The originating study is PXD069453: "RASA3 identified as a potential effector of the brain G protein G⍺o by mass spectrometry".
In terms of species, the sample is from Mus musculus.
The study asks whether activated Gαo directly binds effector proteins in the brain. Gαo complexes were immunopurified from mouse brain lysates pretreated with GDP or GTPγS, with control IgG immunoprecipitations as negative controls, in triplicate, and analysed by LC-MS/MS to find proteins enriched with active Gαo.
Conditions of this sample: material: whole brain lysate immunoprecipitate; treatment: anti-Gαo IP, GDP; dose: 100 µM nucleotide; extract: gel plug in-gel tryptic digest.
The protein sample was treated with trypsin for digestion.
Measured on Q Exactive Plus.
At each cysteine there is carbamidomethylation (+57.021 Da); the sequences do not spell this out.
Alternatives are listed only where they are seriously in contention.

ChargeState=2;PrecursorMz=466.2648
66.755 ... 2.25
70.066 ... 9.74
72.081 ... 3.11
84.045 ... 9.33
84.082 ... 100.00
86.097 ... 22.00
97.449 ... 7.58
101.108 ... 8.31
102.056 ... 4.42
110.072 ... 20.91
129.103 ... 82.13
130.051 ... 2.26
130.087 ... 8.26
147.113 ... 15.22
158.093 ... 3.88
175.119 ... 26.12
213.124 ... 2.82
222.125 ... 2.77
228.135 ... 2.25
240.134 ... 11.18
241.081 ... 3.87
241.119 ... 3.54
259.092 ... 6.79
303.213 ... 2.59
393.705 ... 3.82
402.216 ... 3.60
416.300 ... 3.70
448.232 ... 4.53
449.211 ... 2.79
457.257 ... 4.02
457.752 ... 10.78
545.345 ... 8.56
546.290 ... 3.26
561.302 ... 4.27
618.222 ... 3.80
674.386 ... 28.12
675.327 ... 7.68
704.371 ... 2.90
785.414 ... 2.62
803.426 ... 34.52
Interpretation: KEEELRK
Certainty: fairly confident, 95%
Alternative assignments: KEEEIRK (doubtful, 5%)
The sequence fits with Ile and with Leu.
Modified residues: none | Mass error: +1.7 ppm | Explained intensity: 75% | Bond coverage: 6 of 6 | Residues the ladder does not order: none
Assigned peaks, taking the likeliest candidate:
147.113,y1
303.213,y2
416.300,y3
545.345,y4
674.386,y5
803.426,y6
402.216,y6^2
785.414,b6
129.103,y1-H2O
130.087,y1-NH3
393.705,y6-NH3^2
240.134,b2-H2O
241.119,b2-NH3
101.108,a1
457.257,precursor-H2O^2
457.752,precursor-NH3^2
84.045,immonium E-H2O
84.082,immonium K-NH3
86.097,immonium L/I
102.056,immonium E